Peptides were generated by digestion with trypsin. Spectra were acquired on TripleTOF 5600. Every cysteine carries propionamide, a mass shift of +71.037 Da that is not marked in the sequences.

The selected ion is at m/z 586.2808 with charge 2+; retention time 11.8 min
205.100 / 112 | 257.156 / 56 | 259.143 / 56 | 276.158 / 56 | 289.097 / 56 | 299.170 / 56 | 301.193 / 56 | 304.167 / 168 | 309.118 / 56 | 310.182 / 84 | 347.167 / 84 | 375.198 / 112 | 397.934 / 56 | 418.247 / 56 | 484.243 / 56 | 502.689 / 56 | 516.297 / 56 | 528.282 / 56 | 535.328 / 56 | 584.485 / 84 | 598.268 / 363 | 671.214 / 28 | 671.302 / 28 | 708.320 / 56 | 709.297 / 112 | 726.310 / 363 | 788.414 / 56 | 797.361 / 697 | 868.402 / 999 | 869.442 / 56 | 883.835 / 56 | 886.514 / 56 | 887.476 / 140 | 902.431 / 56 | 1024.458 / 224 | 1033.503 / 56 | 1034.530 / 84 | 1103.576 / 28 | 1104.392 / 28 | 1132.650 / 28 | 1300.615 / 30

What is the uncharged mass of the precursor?
1170.547 Da, obtained as 2 × (m/z − 1.00728).

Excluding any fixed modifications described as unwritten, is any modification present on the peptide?
Negative.

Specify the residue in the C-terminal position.
K = lysine.

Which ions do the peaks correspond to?
mz,ion
310.18,y2 +YK
598.27,y4 +NC
726.31,y5 +Q
797.36,y6 +A
868.40,y7 +A
484.24,y8^2 +V
205.10,b2 +FG
304.17,b3 +V
375.20,b4 +A
709.30,y5-17
671.30,b7-17
289.10,int NC
299.17,int GVAA

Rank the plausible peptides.
FGVAAQNCYK
Probability correct: 99%